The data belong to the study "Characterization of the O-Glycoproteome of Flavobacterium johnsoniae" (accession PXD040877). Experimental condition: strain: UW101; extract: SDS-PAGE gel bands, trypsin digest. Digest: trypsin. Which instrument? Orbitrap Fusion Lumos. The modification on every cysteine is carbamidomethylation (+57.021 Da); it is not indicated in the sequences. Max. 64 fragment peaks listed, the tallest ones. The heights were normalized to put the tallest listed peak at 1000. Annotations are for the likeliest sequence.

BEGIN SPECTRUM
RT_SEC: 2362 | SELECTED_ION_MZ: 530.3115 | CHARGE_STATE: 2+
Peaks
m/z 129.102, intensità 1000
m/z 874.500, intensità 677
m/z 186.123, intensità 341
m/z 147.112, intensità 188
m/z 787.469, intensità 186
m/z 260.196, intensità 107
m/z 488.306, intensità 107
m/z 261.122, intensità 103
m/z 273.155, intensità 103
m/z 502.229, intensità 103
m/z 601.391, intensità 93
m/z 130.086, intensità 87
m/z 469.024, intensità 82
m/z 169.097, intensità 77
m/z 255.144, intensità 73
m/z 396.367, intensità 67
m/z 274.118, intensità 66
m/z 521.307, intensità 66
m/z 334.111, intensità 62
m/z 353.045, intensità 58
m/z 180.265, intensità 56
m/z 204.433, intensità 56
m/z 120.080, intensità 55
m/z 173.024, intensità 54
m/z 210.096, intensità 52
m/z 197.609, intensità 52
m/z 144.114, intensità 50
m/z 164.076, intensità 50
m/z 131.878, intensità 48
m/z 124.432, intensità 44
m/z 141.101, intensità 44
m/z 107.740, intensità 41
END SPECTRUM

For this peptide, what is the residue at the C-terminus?
Lysine [K].

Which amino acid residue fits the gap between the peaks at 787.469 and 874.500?
gap=87.031; residue=serine (S); residue mass=87.032

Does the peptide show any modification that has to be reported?
None to report.

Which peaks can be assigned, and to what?
147.11 -> y1 +K, 260.20 -> y2 +L, 488.31 -> y4 +DL, 601.39 -> y5 +I, 787.47 -> y6 +W, 874.50 -> y7 +S, 186.12 -> b2 +GK, 273.16 -> b3 +S, 129.10 -> y1-H2O, 130.09 -> y1-NH3, 169.10 -> b2-NH3, 255.14 -> b3-H2O, 521.31 -> precursor-H2O 2+, 274.12 -> internal SW, 502.23 -> internal SWID

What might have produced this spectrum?
- GKSWIDLLK (confidence 0.99)

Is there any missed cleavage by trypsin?
No cut occurred after K2, so the count is 1.

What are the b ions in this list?
b2 and b3.